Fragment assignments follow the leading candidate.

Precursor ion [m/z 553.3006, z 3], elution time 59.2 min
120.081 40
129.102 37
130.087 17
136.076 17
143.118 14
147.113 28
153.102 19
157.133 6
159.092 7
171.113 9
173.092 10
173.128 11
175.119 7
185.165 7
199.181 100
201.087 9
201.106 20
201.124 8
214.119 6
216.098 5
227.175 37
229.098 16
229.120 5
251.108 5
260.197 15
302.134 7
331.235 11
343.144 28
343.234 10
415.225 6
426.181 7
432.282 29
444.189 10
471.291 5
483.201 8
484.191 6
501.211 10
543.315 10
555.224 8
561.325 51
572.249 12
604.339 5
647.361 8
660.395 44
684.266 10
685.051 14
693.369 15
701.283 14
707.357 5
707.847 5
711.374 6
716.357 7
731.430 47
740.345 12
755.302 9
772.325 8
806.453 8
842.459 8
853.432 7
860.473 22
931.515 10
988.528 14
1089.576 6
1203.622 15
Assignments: {"y1": 147.113, "y2": 260.197, "y3": 331.235, "y4": 432.282, "y5": 561.325, "y6": 660.395, "y7": 731.430, "y8": 860.473, "y9": 931.515, "y10": 988.528, "y11": 1089.576, "y12": 1203.622, "y14 2+": 716.357, "b2": 227.175, "y1-H2O": 129.102, "y1-NH3": 130.087, "y5-H2O": 543.315, "y8-H2O": 842.459, "y14-H2O 2+": 707.357, "y14-NH3 2+": 707.847, "a2": 199.181, "int AV-CO": 143.118, "int AV": 171.113, "int TA": 173.092, "int AE": 201.087, "int VE-CO": 201.124, "int NT": 216.098, "int VE": 229.120, "int ETA": 302.134, "int PMN": 343.144, "int PMNT": 444.189, "int PMNTG": 501.211, "int PMNTGA": 572.249}
Shortlist:
1) LLPMNTGAEAVETALK (firm)
Modified residues: none; Formula: C72H124N18O24S; Calculated monoisotopic mass: 1656.8757 Da; Precursor mass error: +2.6 ppm; Bonds covered: 13 of 15

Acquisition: Sample species: Maribacter sp. MAR_2009_72. The peptides come from proteins digested with trypsin. Acquisition: HCD on Q Exactive HF.